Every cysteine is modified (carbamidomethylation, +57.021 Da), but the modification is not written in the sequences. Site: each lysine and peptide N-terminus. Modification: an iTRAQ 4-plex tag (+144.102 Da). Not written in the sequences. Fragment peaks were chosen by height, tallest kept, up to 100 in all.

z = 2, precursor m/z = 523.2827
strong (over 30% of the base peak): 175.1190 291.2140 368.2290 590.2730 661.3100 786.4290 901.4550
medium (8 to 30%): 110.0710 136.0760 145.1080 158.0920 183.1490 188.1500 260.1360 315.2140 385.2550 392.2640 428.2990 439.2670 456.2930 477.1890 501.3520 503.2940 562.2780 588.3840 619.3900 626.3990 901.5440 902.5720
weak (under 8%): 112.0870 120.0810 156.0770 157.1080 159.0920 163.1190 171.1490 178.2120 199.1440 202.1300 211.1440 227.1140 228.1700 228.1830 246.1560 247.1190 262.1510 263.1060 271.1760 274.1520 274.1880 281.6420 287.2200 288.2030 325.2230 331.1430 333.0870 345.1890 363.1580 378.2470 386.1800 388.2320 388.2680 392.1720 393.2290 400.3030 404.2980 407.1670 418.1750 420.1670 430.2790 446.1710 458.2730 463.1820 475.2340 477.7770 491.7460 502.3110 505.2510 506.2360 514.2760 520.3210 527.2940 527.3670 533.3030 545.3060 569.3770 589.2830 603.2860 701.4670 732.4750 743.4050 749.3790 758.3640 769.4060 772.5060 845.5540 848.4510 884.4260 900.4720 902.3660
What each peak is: y1 = 175.1190; y7 = 786.4290; b5 = 661.3100; b4 = 590.2730; y3-NH3 = 368.2290; b3 = 477.1890; b1 = 260.1360; y6 = 626.3990; a4 = 562.2780; y4 = 456.2930; whole tag = 145.1080; y3 = 385.2550; y1-NH3 = 158.0920; internal-PL-CO = 183.1490; y4-NH3 = 439.2670; internal-PL = 211.1440; a2 = 392.1720; y5 = 569.3770; b2 = 420.1670; y2-NH3 = 271.1760; y7-NH3 = 769.4060; internal-CGI = 331.1430; R-NH3 immonium = 112.0870; precursor-H2O 2+ = 514.2760; b6 = 758.3640; y1-H2O = 157.1080; y2 = 288.2030
Proposed sequence: DCGIAPLR [99%]
Mods: only the fixed ones
Formula: C41[13C]3H76N13[15N]O13S
Calculated monoisotopic mass: 1044.5508 Da
Mass error: +0.0 ppm
Bond coverage: 7 of 7
Stretches of unproven order: none

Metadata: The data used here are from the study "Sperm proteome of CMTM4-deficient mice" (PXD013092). The biological source of the sample is Mus musculus. Recorded for this sample: material: sperm; itraq mix: Cmtm4 knockout and wild type. Digested with trypsin. Instrument of acquisition: Q Exactive.